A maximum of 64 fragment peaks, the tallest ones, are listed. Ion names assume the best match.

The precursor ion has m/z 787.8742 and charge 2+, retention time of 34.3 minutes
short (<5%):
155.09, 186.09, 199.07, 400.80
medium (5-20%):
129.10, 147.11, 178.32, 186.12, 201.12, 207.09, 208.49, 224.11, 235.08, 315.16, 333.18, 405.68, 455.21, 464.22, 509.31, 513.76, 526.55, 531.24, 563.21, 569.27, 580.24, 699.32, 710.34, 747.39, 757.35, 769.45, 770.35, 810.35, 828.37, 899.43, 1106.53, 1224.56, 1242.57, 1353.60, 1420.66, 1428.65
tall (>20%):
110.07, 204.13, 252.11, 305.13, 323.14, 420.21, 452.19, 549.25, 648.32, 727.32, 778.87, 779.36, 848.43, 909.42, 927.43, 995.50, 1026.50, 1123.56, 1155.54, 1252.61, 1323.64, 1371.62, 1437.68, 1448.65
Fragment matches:
- y1 +K, 147.11
- y2 +G, 204.13
- y3 +E, 333.18
- y4 +S, 420.21
- y5 +E, 549.25
- y6 +V, 648.32
- y7 +V, 747.39
- y8 +T, 848.43
- y9 +F, 995.50
- y10 +Q, 1123.56
- y11 +E, 1252.61
- y12 +A, 1323.64
- y13 +N, 1437.68
- b2 +HN, 252.11
- b3 +A, 323.14
- b4 +E, 452.19
- b5 +Q, 580.24
- b6 +F, 727.32
- b7 +T, 828.37
- b8 +V, 927.43
- b8++, 464.22
- b9 +V, 1026.50
- b9++, 513.76
- b10 +E, 1155.54
- b11 +S, 1242.57
- b12 +E, 1371.62
- b13 +G, 1428.65
- y1-H2O, 129.10
- y2-H2O, 186.12
- y3-H2O, 315.16
- y5-H2O, 531.24
- y10-NH3, 1106.53
- y13-NH3, 1420.66
- y13-H2O++, 710.34
- b2-NH3, 235.08
- b3-H2O, 305.13
- b5-NH3, 563.21
- b7-H2O, 810.35
- b7-H2O++, 405.68
- b8-H2O, 909.42
- b8-H2O++, 455.21
- b10-H2O++, 569.27
- b11-H2O, 1224.56
- b12-H2O, 1353.60
- a2, 224.11
- a6, 699.32
- a8, 899.43
- precursor-H2O++, 778.87
- precursor-NH3++, 779.36
- int(NA), 186.09
- int(TV), 201.12
- imm. H, 110.07
Leading candidate: HNAEQFTVVESEGK
Match probability: 0.99
Other contenders: none in contention
Chemical formula: C67H103N19O25
Share of listed intensity explained: 92%
Bond coverage: 13 of 13
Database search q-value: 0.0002
Order taken from the database: none

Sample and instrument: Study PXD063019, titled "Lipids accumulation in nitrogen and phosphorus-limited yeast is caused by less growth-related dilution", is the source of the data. The study's record names Yarrowia lipolytica and Rhodotorula toruloides. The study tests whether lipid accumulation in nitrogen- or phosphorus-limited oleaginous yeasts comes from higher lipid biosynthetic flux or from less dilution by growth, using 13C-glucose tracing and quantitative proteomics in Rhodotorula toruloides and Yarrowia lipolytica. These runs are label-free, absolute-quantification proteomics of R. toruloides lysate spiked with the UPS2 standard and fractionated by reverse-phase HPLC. Recorded for this sample: strain: IFO0880; material: cells; method: label-free data-dependent acquisition, Orbitrap Fusion Lumos. Proteolytic enzyme: trypsin. Ion dissociation was performed by HCD.